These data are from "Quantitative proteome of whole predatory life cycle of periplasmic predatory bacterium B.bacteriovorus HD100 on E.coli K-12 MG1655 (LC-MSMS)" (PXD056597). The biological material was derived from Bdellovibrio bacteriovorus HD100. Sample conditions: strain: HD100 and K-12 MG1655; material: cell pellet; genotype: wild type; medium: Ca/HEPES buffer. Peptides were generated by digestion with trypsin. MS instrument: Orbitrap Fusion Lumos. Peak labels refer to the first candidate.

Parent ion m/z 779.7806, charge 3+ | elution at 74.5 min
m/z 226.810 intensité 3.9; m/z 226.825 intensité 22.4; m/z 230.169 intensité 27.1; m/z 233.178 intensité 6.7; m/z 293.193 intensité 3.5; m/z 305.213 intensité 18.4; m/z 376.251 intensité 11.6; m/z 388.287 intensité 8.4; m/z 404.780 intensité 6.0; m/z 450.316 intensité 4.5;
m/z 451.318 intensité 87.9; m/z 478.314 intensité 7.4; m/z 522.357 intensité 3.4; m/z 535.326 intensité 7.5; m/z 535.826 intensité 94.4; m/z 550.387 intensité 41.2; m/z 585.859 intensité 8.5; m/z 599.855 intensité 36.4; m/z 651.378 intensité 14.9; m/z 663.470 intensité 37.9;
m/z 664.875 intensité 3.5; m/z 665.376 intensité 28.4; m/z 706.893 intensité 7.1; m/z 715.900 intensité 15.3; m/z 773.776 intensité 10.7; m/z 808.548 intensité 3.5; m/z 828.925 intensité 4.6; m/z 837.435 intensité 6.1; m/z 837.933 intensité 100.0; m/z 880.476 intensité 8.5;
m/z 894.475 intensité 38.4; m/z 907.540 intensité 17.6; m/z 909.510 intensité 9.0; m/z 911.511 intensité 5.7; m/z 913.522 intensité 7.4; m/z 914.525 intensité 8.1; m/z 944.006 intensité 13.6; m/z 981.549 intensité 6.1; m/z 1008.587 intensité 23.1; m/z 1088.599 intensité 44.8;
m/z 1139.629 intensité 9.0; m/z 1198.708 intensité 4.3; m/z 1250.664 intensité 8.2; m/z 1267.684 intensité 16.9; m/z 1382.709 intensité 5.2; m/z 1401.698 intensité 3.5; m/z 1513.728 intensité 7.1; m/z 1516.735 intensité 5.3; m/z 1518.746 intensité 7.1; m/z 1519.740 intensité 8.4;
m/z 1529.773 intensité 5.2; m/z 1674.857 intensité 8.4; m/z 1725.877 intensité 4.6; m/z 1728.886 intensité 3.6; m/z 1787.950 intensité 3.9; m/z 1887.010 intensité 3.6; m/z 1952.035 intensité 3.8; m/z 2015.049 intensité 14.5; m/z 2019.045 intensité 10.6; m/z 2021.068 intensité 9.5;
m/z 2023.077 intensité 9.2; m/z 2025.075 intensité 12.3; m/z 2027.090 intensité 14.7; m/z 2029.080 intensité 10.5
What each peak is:
451.318  y1 +K[+304.2071]
550.387  y2 +V
663.470  y3 +L
907.540  y5 +ED
1008.587  y6 +T
1139.629  y7 +M
1267.684  y8 +Q
1382.709  y9 +D
1529.773  y10 +F
981.549  y11^2+ +K[+304.2071]
376.251  b1 +[+304.2071]-A
808.548  b2 +K[+304.2071]
404.780  b2^2+
478.314  b3^2+ +F
535.826  b4^2+ +D
1198.708  b5 +Q
599.855  b5^2+
665.376  b6^2+ +M
715.900  b7^2+ +T
1674.857  b9 +ED
837.933  b9^2+
1787.950  b10 +L
894.475  b10^2+
1887.010  b11 +V
944.006  b11^2+
1250.664  y8-NH3
706.893  b7-H2O^2+
828.925  b9-H2O^2+
773.776  precursor-H2O^3+
305.213  cleaved tag
Match: [+304.2071]-AK[+304.2071]FDQMTEDLVK[+304.2071] - secure
Molecular formula: C86[13C]21H176N18[15N]6O30S | Error: -1.4 ppm | Bond coverage: 10 of 11 | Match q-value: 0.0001 | Neutral mass: 2336.320 Da | Order not shown by the fragments: E8-D9